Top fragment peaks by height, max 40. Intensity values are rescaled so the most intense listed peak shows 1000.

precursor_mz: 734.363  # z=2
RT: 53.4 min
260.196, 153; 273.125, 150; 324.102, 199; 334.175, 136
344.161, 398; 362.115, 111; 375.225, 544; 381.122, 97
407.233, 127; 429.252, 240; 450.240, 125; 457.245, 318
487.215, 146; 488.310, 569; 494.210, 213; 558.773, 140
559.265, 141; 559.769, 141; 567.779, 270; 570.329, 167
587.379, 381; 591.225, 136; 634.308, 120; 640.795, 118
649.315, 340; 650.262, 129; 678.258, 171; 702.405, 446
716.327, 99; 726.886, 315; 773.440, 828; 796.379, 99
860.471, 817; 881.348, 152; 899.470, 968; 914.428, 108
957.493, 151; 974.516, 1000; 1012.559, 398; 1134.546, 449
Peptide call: LGYC(+57.02)NSADVIDLK, probability 99%
Modifications: carbamidomethylation on C4; Elemental formula: C63H102N16O22S; Calculated mass: 1466.7075 Da; Bonds covered: 10 of 12; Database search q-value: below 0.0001; Order taken from the database: L1-G2, L12-K13
Ions assigned: {"y2": 260.20, "internal YC(+57.02)": 324.10, "b3": 334.18, "internal C(+57.02)NS": 362.12, "y3": 375.23, "internal GYC(+57.02)": 381.12, "y4": 488.31, "b4": 494.21, "y10-H2O++": 558.77, "y10-NH3++": 559.27, "y10-NH3++ isotope": 559.77, "y10++": 567.78, "y5": 587.38, "b5-NH3": 591.23, "y11-NH3++": 640.80, "y11++": 649.32, "b6-NH3": 678.26, "y6": 702.41, "y7": 773.44, "y8": 860.47, "b8": 881.35, "y9-NH3": 957.49, "y9": 974.52, "y10": 1134.55}

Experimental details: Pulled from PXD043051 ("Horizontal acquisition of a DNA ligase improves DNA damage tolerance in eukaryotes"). Sample species: Adineta vaga. Conditions of this sample: material: whole animal soluble protein extract. Cleaved with trypsin. Run on timsTOF Pro.